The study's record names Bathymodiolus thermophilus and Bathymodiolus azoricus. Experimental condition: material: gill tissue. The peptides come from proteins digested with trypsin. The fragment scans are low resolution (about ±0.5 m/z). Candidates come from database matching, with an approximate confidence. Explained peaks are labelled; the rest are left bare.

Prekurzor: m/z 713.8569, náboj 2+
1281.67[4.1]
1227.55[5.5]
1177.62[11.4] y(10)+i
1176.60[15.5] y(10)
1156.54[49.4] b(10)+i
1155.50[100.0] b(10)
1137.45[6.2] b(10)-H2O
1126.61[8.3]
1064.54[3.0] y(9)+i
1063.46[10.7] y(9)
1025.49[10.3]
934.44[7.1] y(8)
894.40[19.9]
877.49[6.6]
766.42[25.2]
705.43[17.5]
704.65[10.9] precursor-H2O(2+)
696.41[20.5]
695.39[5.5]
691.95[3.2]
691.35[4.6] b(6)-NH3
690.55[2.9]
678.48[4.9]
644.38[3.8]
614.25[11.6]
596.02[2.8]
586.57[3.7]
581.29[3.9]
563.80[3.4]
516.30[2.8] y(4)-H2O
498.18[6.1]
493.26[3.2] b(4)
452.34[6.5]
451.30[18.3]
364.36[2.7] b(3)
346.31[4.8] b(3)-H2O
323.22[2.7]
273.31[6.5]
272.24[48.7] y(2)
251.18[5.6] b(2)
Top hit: HLIENTANFDPR
Confidence: 90%
Mods: none | Chemical formula: C62H95N19O20 | Precursor error: -0.6 ppm | Matched intensity: 58% | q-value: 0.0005 | Measured neutral mass: 1425.699 Da | Residues the ladder does not order: H1-L2, N5-D10, P11-R12